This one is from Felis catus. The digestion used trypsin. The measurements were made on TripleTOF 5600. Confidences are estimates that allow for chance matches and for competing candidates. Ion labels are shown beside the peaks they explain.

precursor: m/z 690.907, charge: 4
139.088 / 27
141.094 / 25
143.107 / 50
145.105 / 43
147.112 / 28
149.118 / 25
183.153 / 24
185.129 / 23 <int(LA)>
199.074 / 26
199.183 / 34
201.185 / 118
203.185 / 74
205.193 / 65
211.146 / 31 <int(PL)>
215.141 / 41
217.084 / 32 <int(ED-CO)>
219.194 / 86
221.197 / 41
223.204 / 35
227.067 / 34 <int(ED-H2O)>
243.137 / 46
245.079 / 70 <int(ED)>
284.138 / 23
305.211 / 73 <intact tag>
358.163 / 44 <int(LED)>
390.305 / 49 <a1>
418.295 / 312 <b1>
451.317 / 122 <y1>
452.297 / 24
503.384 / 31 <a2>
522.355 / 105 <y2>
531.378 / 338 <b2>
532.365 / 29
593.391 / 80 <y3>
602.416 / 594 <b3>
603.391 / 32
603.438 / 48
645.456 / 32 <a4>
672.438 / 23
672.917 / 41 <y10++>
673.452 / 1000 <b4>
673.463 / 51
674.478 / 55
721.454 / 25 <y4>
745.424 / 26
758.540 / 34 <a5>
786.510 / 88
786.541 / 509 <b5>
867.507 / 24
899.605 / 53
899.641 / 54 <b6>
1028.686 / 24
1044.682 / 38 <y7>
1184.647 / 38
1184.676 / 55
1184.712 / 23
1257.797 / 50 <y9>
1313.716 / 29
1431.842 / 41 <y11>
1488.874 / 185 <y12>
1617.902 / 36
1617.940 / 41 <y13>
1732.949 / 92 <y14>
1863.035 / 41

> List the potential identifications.
1) (itraq8)-LLAALLEDEGSSGRPLLQAAK(itraq8) (almost certain, 99%)

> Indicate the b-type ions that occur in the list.
b1, b2, b3, b4, b5 and b6.